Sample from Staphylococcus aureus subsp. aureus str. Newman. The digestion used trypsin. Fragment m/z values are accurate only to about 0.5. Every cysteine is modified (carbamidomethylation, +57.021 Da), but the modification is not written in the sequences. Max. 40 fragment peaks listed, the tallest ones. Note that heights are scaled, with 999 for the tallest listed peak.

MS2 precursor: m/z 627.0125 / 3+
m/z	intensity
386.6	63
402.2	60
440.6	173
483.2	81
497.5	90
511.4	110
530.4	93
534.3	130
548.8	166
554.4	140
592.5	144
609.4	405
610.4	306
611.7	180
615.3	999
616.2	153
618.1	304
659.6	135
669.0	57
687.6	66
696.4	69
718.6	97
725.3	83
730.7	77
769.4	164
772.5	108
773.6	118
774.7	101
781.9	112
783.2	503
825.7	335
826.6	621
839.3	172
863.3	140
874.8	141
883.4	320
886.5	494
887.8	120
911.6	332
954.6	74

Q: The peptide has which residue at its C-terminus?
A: Lysine (K).

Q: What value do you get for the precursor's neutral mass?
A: 1878.016 Da = 3 × (m/z − 1.00728).

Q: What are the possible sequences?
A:
* VHTIMSNPLNIELYVK[Label:13C(6)15N(2)] (prob. 99%)

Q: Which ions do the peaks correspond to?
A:
440.6 b8++
497.5 b9++
530.4 y4
548.8 y9++
554.4 b10++
659.6 y5
772.5 y6
783.2 b7
863.3 b15++ or b8-NH3
886.5 y7